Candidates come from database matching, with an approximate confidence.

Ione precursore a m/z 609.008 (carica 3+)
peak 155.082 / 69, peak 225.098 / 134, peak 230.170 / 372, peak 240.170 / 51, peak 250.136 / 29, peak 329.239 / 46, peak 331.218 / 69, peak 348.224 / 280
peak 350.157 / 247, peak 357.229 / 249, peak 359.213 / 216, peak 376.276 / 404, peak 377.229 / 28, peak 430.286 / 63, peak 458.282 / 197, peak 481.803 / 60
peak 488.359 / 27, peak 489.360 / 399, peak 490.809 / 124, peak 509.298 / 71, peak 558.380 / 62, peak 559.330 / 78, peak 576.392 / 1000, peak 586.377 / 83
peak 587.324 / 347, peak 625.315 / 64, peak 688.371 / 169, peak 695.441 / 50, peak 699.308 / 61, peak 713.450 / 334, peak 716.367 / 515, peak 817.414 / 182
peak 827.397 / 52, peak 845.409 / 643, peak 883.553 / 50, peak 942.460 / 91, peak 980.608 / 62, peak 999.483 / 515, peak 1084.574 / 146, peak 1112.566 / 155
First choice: [TMT6plex]-EVEEEPGIHSLK[TMT6plex]
Estimated probability: 0.99
Formula: C75[13C]8H135N17[15N]2O26; Intensity explained: 92%; Backbone bonds with an ion: 11 of 11; Protein's organism: Homo sapiens; Neutral mass: 1824.002 Da
Fragment assignments: 155.082 is int. PG | 225.098 is int. HS | 230.170 is cleaved tag | 331.218 is a1 | 348.224 is y4-18(2+) | 357.229 is y4(2+) | 359.213 is b1 | 376.276 is y1 | 430.286 is a2 | 458.282 is b2 | 481.803 is y7-18(2+) | 489.360 is y2 | 490.809 is y7(2+) | 558.380 is y3-18 | 559.330 is a3 | 576.392 is y3 | 587.324 is b3 | 625.315 is b9(2+) | 688.371 is a4 | 695.441 is y4-18 | 713.450 is y4 | 716.367 is b4 | 817.414 is a5 | 827.397 is b5-18 | 845.409 is b5 | 883.553 is y6 | 942.460 is b6 | 980.608 is y7 | 999.483 is b7 | 1084.574 is a8 | 1112.566 is b8

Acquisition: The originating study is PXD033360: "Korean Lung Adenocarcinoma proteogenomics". Organism(s): Homo sapiens. Experimental condition: material: lung tissue; clinical group: never-smoker lung adenocarcinoma without EGFR or ALK alteration; extract: tryptic peptides, high-pH reversed-phase fraction, global proteome; fraction: 17. Digestion: trypsin. The instrument in this experiment was Q Exactive; ions were fragmented by HCD.